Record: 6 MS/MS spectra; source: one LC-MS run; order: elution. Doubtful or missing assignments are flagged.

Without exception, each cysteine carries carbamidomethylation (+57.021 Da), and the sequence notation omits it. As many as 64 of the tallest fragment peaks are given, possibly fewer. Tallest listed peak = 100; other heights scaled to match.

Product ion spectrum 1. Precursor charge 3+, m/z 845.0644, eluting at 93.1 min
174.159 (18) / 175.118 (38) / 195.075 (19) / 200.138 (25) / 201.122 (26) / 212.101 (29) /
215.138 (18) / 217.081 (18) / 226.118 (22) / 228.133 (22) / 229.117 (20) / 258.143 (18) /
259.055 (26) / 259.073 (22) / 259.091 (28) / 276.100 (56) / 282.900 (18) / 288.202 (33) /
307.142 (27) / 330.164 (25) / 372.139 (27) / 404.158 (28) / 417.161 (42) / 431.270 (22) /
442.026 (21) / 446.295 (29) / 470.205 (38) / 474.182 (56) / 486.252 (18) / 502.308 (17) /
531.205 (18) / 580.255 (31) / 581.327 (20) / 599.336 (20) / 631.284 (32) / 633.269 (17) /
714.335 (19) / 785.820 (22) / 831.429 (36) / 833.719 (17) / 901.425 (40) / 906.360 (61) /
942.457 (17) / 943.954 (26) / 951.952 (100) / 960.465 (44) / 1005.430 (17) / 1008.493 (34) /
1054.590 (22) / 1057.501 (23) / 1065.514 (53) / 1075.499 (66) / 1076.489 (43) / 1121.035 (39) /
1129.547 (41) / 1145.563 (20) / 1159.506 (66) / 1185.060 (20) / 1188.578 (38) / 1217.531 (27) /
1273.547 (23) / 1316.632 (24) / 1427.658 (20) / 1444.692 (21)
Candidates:
* M(+15.99)QQNITDLEQQLDEEEAARQK (prob. 0.99)
Peaks accounted for:
174.159 (18) <unknown> / 175.118 (38) <unknown> / 195.075 (19) <unknown> / 200.138 (25) <int. NI-28> / 201.122 (26) <int. DL-28> / 212.101 (29) <b2-64> /
215.138 (18) <int. IT> / 217.081 (18) <int. TD> / 226.118 (22) <unknown> / 228.133 (22) <int. NI> / 229.117 (20) <int. DL> / 258.143 (18) <y2-17> /
259.055 (26) <unknown> / 259.073 (22) <b2-17> / 259.091 (28) <int. EE> / 276.100 (56) <b2> / 282.900 (18) <unknown> / 288.202 (33) <unknown> /
307.142 (27) <unknown> / 330.164 (25) <int. ITD> / 372.139 (27) <unknown> / 404.158 (28) <b3> / 417.161 (42) <unknown> / 431.270 (22) <y3> /
442.026 (21) <unknown> / 446.295 (29) <unknown> / 470.205 (38) <unknown> / 474.182 (56) <unknown> / 486.252 (18) <unknown> / 502.308 (17) <y4> /
531.205 (18) <unknown> / 580.255 (31) <unknown> / 581.327 (20) <unknown> / 599.336 (20) <unknown> / 631.284 (32) <b5> / 633.269 (17) <unknown> /
714.335 (19) <unknown> / 785.820 (22) <unknown> / 831.429 (36) <y7> / 833.719 (17) <unknown> / 901.425 (40) <y15^2+> / 906.360 (61) <unknown> /
942.457 (17) <y8-18> / 943.954 (26) <unknown> / 951.952 (100) <y16^2+> / 960.465 (44) <unknown> / 1005.430 (17) <unknown> / 1008.493 (34) <y17^2+> /
1054.590 (22) <unknown> / 1057.501 (23) <unknown> / 1065.514 (53) <y18^2+> / 1075.499 (66) <y9> / 1076.489 (43) <unknown> / 1121.035 (39) <y19-17^2+> /
1129.547 (41) <y19^2+> / 1145.563 (20) <unknown> / 1159.506 (66) <unknown> / 1185.060 (20) <unknown> / 1188.578 (38) <y10> / 1217.531 (27) <b10> /
1273.547 (23) <unknown> / 1316.632 (24) <y11> / 1427.658 (20) <y12-17> / 1444.692 (21) <y12>

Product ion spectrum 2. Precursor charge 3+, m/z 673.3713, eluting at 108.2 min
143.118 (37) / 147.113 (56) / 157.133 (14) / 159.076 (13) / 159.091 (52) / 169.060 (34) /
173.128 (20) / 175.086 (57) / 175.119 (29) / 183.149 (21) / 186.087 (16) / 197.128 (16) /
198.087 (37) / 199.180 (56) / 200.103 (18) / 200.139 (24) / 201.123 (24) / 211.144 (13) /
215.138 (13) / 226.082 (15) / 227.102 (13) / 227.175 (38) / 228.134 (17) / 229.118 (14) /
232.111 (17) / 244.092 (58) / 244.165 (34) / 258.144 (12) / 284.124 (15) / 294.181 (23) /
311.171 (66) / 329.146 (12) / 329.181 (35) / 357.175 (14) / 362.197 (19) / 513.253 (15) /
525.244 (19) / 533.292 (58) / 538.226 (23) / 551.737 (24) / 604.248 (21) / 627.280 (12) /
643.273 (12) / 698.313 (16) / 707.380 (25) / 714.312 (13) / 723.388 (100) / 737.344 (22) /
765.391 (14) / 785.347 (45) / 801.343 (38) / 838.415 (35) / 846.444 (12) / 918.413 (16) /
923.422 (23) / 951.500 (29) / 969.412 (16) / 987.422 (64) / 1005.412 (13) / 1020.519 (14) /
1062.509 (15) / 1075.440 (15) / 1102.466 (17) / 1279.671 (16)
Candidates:
* LLEAQIATGGIIDPINSHR (prob. 0.90)
Peaks accounted for:
143.118 (37) <unknown> / 147.113 (56) <unknown> / 157.133 (14) <unknown> / 159.076 (13) <unknown> / 159.091 (52) <unknown> / 169.060 (34) <unknown> /
173.128 (20) <unknown> / 175.086 (57) <unknown> / 175.119 (29) <y1> / 183.149 (21) <unknown> / 186.087 (16) <unknown> / 197.128 (16) <unknown> /
198.087 (37) <unknown> / 199.180 (56) <a2> / 200.103 (18) <unknown> / 200.139 (24) <unknown> / 201.123 (24) <unknown> / 211.144 (13) <unknown> /
215.138 (13) <unknown> / 226.082 (15) <unknown> / 227.102 (13) <unknown> / 227.175 (38) <b2> / 228.134 (17) <unknown> / 229.118 (14) <unknown> /
232.111 (17) <unknown> / 244.092 (58) <unknown> / 244.165 (34) <unknown> / 258.144 (12) <unknown> / 284.124 (15) <unknown> / 294.181 (23) <unknown> /
311.171 (66) <unknown> / 329.146 (12) <unknown> / 329.181 (35) <unknown> / 357.175 (14) <unknown> / 362.197 (19) <y6^2+> / 513.253 (15) <y4> /
525.244 (19) <unknown> / 533.292 (58) <unknown> / 538.226 (23) <unknown> / 551.737 (24) <unknown> / 604.248 (21) <unknown> / 627.280 (12) <unknown> /
643.273 (12) <unknown> / 698.313 (16) <unknown> / 707.380 (25) <unknown> / 714.312 (13) <unknown> / 723.388 (100) <y6> / 737.344 (22) <unknown> /
765.391 (14) <unknown> / 785.347 (45) <unknown> / 801.343 (38) <unknown> / 838.415 (35) <y7> / 846.444 (12) <unknown> / 918.413 (16) <unknown> /
923.422 (23) <unknown> / 951.500 (29) <y8> / 969.412 (16) <unknown> / 987.422 (64) <unknown> / 1005.412 (13) <unknown> / 1020.519 (14) <unknown> /
1062.509 (15) <unknown> / 1075.440 (15) <unknown> / 1102.466 (17) <unknown> / 1279.671 (16) <y12>

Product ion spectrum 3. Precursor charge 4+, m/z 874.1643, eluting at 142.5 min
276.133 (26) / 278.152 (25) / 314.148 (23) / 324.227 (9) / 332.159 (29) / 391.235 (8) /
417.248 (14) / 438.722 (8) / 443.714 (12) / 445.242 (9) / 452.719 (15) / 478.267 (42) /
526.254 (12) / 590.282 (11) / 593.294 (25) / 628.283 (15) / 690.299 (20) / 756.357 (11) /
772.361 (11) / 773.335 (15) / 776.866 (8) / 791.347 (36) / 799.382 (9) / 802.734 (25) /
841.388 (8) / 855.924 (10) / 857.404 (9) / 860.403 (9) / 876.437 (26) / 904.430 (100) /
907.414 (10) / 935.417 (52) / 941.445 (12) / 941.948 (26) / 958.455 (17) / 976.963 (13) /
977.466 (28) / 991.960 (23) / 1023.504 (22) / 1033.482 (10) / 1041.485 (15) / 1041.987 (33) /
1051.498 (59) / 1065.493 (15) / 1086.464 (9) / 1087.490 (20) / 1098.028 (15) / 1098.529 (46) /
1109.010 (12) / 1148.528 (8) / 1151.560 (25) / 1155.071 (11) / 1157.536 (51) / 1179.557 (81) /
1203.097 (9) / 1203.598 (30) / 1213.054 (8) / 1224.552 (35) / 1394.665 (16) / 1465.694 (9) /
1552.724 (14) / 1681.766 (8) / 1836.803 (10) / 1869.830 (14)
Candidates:
* FRCPETLFQPSFIGM(+15.99)ESAGIH(+15.99)ETAYNSIMK (prob. 0.45)
* FRCPETLFQPSFIGM(+15.99)ESAGIHETAYNSIM(+15.99)K (prob. 0.40)
* FRCPETLFQP(+15.99)SFIGM(+15.99)ESAGIHETAYNSIMK (prob. 0.05)
Peaks accounted for (top candidate):
276.133 (26) <unknown> / 278.152 (25) <y2> / 314.148 (23) <int. PSF-18> / 324.227 (9) <unknown> / 332.159 (29) <int. PSF> / 391.235 (8) <y3> /
417.248 (14) <unknown> / 438.722 (8) <unknown> / 443.714 (12) <b7-18^2+> / 445.242 (9) <int. PSFI> / 452.719 (15) <b7^2+> / 478.267 (42) <y4> /
526.254 (12) <b8^2+> / 590.282 (11) <b9^2+> / 593.294 (25) <unknown> / 628.283 (15) <unknown> / 690.299 (20) <b5> / 756.357 (11) <unknown> /
772.361 (11) <y21^3+> / 773.335 (15) <b6-18> / 776.866 (8) <unknown> / 791.347 (36) <b6> / 799.382 (9) <unknown> / 802.734 (25) <unknown> /
841.388 (8) <unknown> / 855.924 (10) <unknown> / 857.404 (9) <unknown> / 860.403 (9) <unknown> / 876.437 (26) <a7> / 904.430 (100) <b7> /
907.414 (10) <unknown> / 935.417 (52) <unknown> / 941.445 (12) <unknown> / 941.948 (26) <unknown> / 958.455 (17) <unknown> / 976.963 (13) <unknown> /
977.466 (28) <unknown> / 991.960 (23) <unknown> / 1023.504 (22) <a8> / 1033.482 (10) <b8-18> / 1041.485 (15) <unknown> / 1041.987 (33) <unknown> /
1051.498 (59) <b8> / 1065.493 (15) <unknown> / 1086.464 (9) <unknown> / 1087.490 (20) <unknown> / 1098.028 (15) <unknown> / 1098.529 (46) <unknown> /
1109.010 (12) <unknown> / 1148.528 (8) <unknown> / 1151.560 (25) <a9> / 1155.071 (11) <unknown> / 1157.536 (51) <unknown> / 1179.557 (81) <b9> /
1203.097 (9) <unknown> / 1203.598 (30) <unknown> / 1213.054 (8) <y22-18^2+> / 1224.552 (35) <unknown> / 1394.665 (16) <unknown> / 1465.694 (9) <unknown> /
1552.724 (14) <unknown> / 1681.766 (8) <unknown> / 1836.803 (10) <unknown> / 1869.830 (14) <unknown>

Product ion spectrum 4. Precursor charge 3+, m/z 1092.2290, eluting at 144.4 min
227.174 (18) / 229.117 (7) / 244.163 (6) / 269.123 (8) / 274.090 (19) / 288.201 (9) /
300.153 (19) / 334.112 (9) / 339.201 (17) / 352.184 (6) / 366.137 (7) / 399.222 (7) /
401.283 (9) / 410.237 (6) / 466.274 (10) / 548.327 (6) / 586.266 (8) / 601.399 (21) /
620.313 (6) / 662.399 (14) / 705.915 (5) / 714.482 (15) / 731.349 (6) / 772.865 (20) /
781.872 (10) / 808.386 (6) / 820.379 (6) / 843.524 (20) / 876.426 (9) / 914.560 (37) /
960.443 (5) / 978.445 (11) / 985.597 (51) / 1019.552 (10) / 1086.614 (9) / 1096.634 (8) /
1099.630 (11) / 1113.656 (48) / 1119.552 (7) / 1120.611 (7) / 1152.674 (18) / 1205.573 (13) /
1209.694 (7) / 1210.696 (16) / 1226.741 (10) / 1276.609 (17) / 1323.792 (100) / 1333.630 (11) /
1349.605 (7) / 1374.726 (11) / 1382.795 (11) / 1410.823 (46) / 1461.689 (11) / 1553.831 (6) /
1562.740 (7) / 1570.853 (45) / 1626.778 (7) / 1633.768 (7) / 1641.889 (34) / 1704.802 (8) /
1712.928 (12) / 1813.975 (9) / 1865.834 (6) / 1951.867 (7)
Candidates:
* LLEDDPHSALNAGQTAACSPIQAAELSLLLR (prob. 0.99)
Peaks accounted for:
227.174 (18) <b2> / 229.117 (7) <unknown> / 244.163 (6) <unknown> / 269.123 (8) <unknown> / 274.090 (19) <unknown> / 288.201 (9) <y2> /
300.153 (19) <unknown> / 334.112 (9) <unknown> / 339.201 (17) <int. PIQ> / 352.184 (6) <unknown> / 366.137 (7) <unknown> / 399.222 (7) <unknown> /
401.283 (9) <y3> / 410.237 (6) <int. PIQA> / 466.274 (10) <unknown> / 548.327 (6) <y10-18^2+> / 586.266 (8) <b5> / 601.399 (21) <y5> /
620.313 (6) <int. PHSALN> / 662.399 (14) <y12^2+> / 705.915 (5) <y13^2+> / 714.482 (15) <y6> / 731.349 (6) <b14^2+> / 772.865 (20) <b15-18^2+> /
781.872 (10) <b15^2+> / 808.386 (6) <b16-18^2+> / 820.379 (6) <b7> / 843.524 (20) <y7> / 876.426 (9) <unknown> / 914.560 (37) <y8> /
960.443 (5) <b9-18> / 978.445 (11) <b9> / 985.597 (51) <y9> / 1019.552 (10) <unknown> / 1086.614 (9) <unknown> / 1096.634 (8) <y10-17> /
1099.630 (11) <unknown> / 1113.656 (48) <y10> / 1119.552 (7) <unknown> / 1120.611 (7) <unknown> / 1152.674 (18) <unknown> / 1205.573 (13) <b11> /
1209.694 (7) <unknown> / 1210.696 (16) <unknown> / 1226.741 (10) <y11> / 1276.609 (17) <b12> / 1323.792 (100) <y12> / 1333.630 (11) <b13> /
1349.605 (7) <unknown> / 1374.726 (11) <unknown> / 1382.795 (11) <unknown> / 1410.823 (46) <y13> / 1461.689 (11) <b14> / 1553.831 (6) <y14-17> /
1562.740 (7) <b15> / 1570.853 (45) <y14> / 1626.778 (7) <unknown> / 1633.768 (7) <b16> / 1641.889 (34) <y15> / 1704.802 (8) <b17> /
1712.928 (12) <y16> / 1813.975 (9) <y17> / 1865.834 (6) <unknown> / 1951.867 (7) <b19>

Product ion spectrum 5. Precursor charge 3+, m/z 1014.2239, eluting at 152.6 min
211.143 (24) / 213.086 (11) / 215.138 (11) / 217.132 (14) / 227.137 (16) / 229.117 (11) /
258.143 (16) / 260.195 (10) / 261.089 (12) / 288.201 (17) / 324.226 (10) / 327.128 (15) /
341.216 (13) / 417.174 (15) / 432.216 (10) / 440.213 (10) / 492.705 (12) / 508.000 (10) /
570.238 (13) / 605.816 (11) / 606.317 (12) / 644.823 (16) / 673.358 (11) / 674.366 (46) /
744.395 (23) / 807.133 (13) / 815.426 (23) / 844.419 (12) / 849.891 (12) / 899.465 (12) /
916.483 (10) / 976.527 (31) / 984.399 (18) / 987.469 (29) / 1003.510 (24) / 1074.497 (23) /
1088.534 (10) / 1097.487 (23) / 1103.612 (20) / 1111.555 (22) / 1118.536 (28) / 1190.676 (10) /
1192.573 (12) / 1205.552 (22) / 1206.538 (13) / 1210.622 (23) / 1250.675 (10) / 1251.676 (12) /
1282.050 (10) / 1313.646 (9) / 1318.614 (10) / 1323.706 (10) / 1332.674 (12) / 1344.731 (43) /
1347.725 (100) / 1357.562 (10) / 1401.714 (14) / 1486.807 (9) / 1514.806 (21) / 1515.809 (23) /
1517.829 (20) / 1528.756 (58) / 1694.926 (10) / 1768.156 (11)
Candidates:
* KLPNDIAETEVISLGLPFGDVTNLLMLK (prob. 0.90)
Peaks accounted for:
211.143 (24) <unknown> / 213.086 (11) <unknown> / 215.138 (11) <unknown> / 217.132 (14) <unknown> / 227.137 (16) <unknown> / 229.117 (11) <unknown> /
258.143 (16) <int. SLG> / 260.195 (10) <y2> / 261.089 (12) <unknown> / 288.201 (17) <unknown> / 324.226 (10) <unknown> / 327.128 (15) <int. PND> /
341.216 (13) <int. NLL> / 417.174 (15) <int. PFGD> / 432.216 (10) <unknown> / 440.213 (10) <int. LPND> / 492.705 (12) <unknown> / 508.000 (10) <unknown> /
570.238 (13) <unknown> / 605.816 (11) <b11^2+> / 606.317 (12) <b11^2+ M+1> / 644.823 (16) <unknown> / 673.358 (11) <unknown> / 674.366 (46) <y12^2+> /
744.395 (23) <unknown> / 807.133 (13) <unknown> / 815.426 (23) <unknown> / 844.419 (12) <unknown> / 849.891 (12) <unknown> / 899.465 (12) <unknown> /
916.483 (10) <unknown> / 976.527 (31) <unknown> / 984.399 (18) <unknown> / 987.469 (29) <unknown> / 1003.510 (24) <unknown> / 1074.497 (23) <unknown> /
1088.534 (10) <unknown> / 1097.487 (23) <unknown> / 1103.612 (20) <y10> / 1111.555 (22) <b10> / 1118.536 (28) <unknown> / 1190.676 (10) <unknown> /
1192.573 (12) <unknown> / 1205.552 (22) <unknown> / 1206.538 (13) <unknown> / 1210.622 (23) <b11> / 1250.675 (10) <y11> / 1251.676 (12) <y11 M+1> /
1282.050 (10) <unknown> / 1313.646 (9) <unknown> / 1318.614 (10) <unknown> / 1323.706 (10) <b12> / 1332.674 (12) <unknown> / 1344.731 (43) <unknown> /
1347.725 (100) <y12> / 1357.562 (10) <unknown> / 1401.714 (14) <unknown> / 1486.807 (9) <unknown> / 1514.806 (21) <unknown> / 1515.809 (23) <unknown> /
1517.829 (20) <y14> / 1528.756 (58) <unknown> / 1694.926 (10) <unknown> / 1768.156 (11) <unknown>

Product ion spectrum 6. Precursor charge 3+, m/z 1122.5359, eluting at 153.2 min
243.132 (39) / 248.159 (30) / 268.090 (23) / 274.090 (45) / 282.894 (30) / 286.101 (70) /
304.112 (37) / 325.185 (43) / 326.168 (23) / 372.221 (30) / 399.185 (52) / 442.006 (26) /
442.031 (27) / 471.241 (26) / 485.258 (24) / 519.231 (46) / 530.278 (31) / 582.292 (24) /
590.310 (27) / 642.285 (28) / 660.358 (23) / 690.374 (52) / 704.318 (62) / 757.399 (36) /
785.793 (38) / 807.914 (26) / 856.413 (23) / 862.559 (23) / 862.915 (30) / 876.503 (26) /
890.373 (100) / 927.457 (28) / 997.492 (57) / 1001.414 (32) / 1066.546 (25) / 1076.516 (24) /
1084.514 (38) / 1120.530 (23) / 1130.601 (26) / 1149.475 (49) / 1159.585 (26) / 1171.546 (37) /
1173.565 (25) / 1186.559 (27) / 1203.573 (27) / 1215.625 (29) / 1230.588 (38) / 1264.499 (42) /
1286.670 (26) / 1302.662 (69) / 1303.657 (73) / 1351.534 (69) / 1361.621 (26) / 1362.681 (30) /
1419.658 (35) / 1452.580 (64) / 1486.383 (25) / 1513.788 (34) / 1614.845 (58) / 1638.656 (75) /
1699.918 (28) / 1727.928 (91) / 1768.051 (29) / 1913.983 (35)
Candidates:
* DSTLIMQLLRDNLTLWTSDMQGEGEEQNK (prob. 0.90)
Peaks accounted for:
243.132 (39) <unknown> / 248.159 (30) <unknown> / 268.090 (23) <unknown> / 274.090 (45) <unknown> / 282.894 (30) <unknown> / 286.101 (70) <b3-18> /
304.112 (37) <b3> / 325.185 (43) <unknown> / 326.168 (23) <unknown> / 372.221 (30) <unknown> / 399.185 (52) <b4-18> / 442.006 (26) <unknown> /
442.031 (27) <unknown> / 471.241 (26) <unknown> / 485.258 (24) <unknown> / 519.231 (46) <unknown> / 530.278 (31) <b5> / 582.292 (24) <unknown> /
590.310 (27) <unknown> / 642.285 (28) <unknown> / 660.358 (23) <unknown> / 690.374 (52) <unknown> / 704.318 (62) <y6> / 757.399 (36) <b13^2+> /
785.793 (38) <unknown> / 807.914 (26) <b14^2+> / 856.413 (23) <unknown> / 862.559 (23) <unknown> / 862.915 (30) <unknown> / 876.503 (26) <unknown> /
890.373 (100) <y8> / 927.457 (28) <unknown> / 997.492 (57) <unknown> / 1001.414 (32) <y9-17> / 1066.546 (25) <unknown> / 1076.516 (24) <unknown> /
1084.514 (38) <unknown> / 1120.530 (23) <unknown> / 1130.601 (26) <unknown> / 1149.475 (49) <y10> / 1159.585 (26) <unknown> / 1171.546 (37) <unknown> /
1173.565 (25) <unknown> / 1186.559 (27) <unknown> / 1203.573 (27) <unknown> / 1215.625 (29) <unknown> / 1230.588 (38) <unknown> / 1264.499 (42) <y11> /
1286.670 (26) <b11> / 1302.662 (69) <unknown> / 1303.657 (73) <unknown> / 1351.534 (69) <y12> / 1361.621 (26) <unknown> / 1362.681 (30) <unknown> /
1419.658 (35) <unknown> / 1452.580 (64) <y13> / 1486.383 (25) <unknown> / 1513.788 (34) <b13> / 1614.845 (58) <b14> / 1638.656 (75) <y14> /
1699.918 (28) <a15> / 1727.928 (91) <b15> / 1768.051 (29) <unknown> / 1913.983 (35) <b16>

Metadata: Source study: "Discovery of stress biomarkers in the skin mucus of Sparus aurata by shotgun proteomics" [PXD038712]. Source species: Sparus aurata. Conditions of this sample: material: skin mucus; treatment: hypoxia. The sample was digested using trypsin. The measurements were made on Q Exactive.